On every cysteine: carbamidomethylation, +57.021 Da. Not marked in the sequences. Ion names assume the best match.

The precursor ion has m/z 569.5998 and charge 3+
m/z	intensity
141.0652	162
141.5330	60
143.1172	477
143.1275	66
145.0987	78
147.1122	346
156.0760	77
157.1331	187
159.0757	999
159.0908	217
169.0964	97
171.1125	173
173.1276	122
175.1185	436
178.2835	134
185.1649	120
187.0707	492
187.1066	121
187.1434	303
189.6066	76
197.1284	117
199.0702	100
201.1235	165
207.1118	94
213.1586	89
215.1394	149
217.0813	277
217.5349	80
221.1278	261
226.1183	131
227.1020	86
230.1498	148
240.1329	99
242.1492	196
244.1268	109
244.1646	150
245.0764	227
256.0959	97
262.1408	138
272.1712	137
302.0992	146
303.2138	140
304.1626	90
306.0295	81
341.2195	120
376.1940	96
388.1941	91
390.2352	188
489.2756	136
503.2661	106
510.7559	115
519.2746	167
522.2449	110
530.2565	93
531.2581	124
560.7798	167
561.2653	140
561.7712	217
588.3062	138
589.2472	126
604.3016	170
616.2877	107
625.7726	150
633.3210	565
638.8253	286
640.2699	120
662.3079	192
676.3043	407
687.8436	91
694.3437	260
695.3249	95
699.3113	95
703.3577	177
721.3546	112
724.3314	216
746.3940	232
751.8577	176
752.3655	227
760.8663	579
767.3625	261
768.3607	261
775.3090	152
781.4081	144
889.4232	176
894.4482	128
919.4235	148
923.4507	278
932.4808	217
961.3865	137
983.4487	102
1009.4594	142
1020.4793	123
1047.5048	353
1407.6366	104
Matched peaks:
| m/z | ion |
|---|---|
| 147.1122 | y1 +K |
| 262.1408 | y2 +D |
| 390.2352 | y3 +K |
| 519.2746 | y4 +E |
| 633.3210 | y5 +N |
| 746.3940 | y6 +I |
| 932.4808 | y7 +W |
| 1047.5048 | y8 +N[Deamidated] |
| 588.3062 | y9 2+ +K |
| 638.8253 | y10 2+ +T |
| 703.3577 | y11 2+ +E |
| 760.8663 | y12 2+ +D |
| 531.2581 | y13 3+ +A |
| 187.0707 | b2 +DA |
| 302.0992 | b3 +D |
| 775.3090 | b7 |
| 961.3865 | b8 +W |
| 244.1268 | y2-H2O |
| 187.1066 | y3-NH3 2+ |
| 616.2877 | y5-NH3 |
| 694.3437 | y11-H2O 2+ |
| 751.8577 | y12-H2O 2+ |
| 752.3655 | y12-NH3 2+ |
| 159.0757 | a2 |
| 159.0908 | Imm-W |
Call: DADETKN[Deamidated]WINEKDK
How sure: very high
Mods: deamidation on N7
Precursor error: -1.1 ppm
Bond coverage: 13 of 13
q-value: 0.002
Precursor neutral mass: 1705.778 Da
Residues whose order the peaks leave open: none

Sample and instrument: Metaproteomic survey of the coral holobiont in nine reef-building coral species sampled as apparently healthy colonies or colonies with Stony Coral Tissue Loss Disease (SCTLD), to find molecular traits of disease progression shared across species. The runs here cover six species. Sample conditions: organism: Dichocoenia stokesii; material: coral nubbin (tissue with skeleton). Proteolysis: trypsin. Instrument for these spectra: Orbitrap Fusion Lumos.